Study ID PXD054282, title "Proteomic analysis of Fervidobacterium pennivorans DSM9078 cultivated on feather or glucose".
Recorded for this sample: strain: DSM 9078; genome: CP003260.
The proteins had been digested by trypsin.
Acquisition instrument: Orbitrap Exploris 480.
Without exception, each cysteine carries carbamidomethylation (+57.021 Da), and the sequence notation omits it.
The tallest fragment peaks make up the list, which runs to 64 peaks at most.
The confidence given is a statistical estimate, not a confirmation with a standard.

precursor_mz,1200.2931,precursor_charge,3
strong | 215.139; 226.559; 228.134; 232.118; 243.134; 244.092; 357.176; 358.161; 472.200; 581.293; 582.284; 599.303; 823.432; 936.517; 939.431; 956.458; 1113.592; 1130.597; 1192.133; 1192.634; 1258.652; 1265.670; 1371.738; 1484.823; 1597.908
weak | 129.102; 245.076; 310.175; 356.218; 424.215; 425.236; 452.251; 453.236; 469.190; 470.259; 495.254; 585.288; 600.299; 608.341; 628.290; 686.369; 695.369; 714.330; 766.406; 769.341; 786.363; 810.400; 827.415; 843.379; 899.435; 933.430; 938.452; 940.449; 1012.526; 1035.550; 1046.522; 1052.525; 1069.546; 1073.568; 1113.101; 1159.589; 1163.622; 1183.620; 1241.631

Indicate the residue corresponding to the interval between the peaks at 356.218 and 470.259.
Peak-to-peak difference 114.041; matches asparagine (N), residue mass 114.043.

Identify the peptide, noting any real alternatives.
ELLNELDELFGTGVDENIIIIGAGHLGSALANYK - 99%

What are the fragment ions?
310.175 y2 | 424.215 y3 | 495.254 y4 | 608.341 y5 | 766.406 y7 | 823.432 y8 | 936.517 y9 | 1073.568 y10 | 1130.597 y11 | 1258.652 y13 | 1371.738 y14 | 686.369 y14^2 | 1484.823 y15 | 1597.908 y16 | 1113.101 y22^2 | 1163.622 y23^2 | 1192.133 y24^2 | 1265.670 y25^2 | 243.134 b2 | 356.218 b3 | 470.259 b4 | 599.303 b5 | 827.415 b7 | 956.458 b8 | 1069.546 b9 | 129.102 y1-H2O | 1183.620 y12-H2O | 1241.631 y13-NH3 | 452.251 b4-H2O | 453.236 b4-NH3 | 581.293 b5-H2O | 938.452 b8-H2O | 939.431 b8-NH3 | 215.139 a2 | 228.134 int(LN) | 244.092 int(NE) | 245.076 int(DE) | 357.176 int(LNE) | 358.161 int(ELD) | 1192.634 y24^2+i